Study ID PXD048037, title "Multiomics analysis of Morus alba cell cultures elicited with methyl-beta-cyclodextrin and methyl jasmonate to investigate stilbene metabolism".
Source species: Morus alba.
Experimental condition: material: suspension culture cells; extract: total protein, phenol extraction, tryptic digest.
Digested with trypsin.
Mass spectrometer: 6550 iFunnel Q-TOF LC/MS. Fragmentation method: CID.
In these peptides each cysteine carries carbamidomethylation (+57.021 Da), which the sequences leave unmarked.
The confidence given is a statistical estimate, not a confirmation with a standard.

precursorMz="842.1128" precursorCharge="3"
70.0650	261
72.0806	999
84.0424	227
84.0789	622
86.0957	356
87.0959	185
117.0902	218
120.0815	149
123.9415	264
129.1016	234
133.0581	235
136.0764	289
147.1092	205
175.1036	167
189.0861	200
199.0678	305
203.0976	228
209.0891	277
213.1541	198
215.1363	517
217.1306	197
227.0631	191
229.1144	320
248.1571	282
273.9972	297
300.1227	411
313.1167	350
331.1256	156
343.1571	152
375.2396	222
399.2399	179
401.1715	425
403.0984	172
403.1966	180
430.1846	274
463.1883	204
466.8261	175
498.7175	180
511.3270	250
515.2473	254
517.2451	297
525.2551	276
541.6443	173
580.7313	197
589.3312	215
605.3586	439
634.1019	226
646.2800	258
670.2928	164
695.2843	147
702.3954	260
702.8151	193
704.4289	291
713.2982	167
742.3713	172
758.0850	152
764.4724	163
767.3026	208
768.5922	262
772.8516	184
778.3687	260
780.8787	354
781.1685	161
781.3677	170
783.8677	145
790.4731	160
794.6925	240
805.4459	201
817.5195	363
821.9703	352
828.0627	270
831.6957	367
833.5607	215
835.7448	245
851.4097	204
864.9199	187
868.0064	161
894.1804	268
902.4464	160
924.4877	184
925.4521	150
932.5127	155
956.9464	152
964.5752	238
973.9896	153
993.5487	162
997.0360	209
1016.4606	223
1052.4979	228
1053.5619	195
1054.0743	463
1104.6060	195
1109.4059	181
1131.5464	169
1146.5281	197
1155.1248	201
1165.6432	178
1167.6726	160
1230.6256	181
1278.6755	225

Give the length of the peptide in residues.
Number of residues: 22.

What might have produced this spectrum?
DTTTLEENKVVENSFIVIMITK
Chance of being right: 0.99
Next best: none close

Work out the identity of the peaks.
mz,ion
147.1092,y1+
248.1571,y2+
605.3586,y5+
704.4289,y6+
817.5195,y7+
964.5752,y8+
1165.6432,y10+
868.0064,y15++
932.5127,y16++
997.0360,y17++
1053.5619,y18++
1131.5464,b10+
1230.6256,b11+
780.8787,b14++
129.1016,y1-H2O+
199.0678,b2-H2O+
300.1227,b3-H2O+
401.1715,b4-H2O+
902.4464,b16-NH3++
189.0861,a2+
331.1256,internal ENS
343.1571,internal VEN
72.0806,imm V
84.0424,imm E-H2O
84.0789,imm K-NH3
86.0957,imm L/I
120.0815,imm F

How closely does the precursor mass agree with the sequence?
The theoretical value, m/z 842.1120, yields a relative error of +0.9 ppm.

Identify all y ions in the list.
y1, y2, y5, y6, y7, y8, y10, y15, y16, y17 and y18.